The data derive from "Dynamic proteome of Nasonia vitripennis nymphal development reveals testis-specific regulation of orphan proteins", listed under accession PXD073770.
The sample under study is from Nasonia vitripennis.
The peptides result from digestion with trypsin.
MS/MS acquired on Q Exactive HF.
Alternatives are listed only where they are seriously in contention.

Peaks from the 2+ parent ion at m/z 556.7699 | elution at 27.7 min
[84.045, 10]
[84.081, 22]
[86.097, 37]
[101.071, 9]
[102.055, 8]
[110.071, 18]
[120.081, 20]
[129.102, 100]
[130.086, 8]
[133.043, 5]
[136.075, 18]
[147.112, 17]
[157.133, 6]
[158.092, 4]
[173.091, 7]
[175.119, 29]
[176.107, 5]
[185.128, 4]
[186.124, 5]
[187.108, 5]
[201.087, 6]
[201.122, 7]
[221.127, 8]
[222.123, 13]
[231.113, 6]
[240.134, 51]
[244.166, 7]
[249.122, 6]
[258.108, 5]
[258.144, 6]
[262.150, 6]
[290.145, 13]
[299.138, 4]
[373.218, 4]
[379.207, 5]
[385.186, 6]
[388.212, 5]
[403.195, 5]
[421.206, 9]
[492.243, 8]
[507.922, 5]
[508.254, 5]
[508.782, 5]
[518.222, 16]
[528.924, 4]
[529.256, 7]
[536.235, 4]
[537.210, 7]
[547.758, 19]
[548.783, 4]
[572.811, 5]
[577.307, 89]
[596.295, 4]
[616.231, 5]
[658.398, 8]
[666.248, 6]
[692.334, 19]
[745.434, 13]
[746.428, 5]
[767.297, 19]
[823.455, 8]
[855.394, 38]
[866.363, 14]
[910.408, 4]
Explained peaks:
175.119	y1+
379.207	y3+
577.307	y5+
692.334	y6+
855.394	y7+
258.144	b2+
421.206	b3+
536.235	b4+
158.092	y1-NH3+
240.134	b2-H2O+
403.195	b3-H2O+
518.222	b4-H2O+
102.055	a1+
84.045	imm. E-H2O
84.081	imm. K-NH3
120.081	imm. F
136.075	imm. Y
Peptide call: EKYDPTGFR - confident
Modified residues: none; Elemental formula: C50H73N13O16; Precursor mass error: -4.1 ppm; Matched intensity: 42%; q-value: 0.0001; Organism: Nasonia vitripennis; Neutral mass: 1111.525 Da; Order not fixed by the main ion series: E1-K2, P5-T6, G7-F8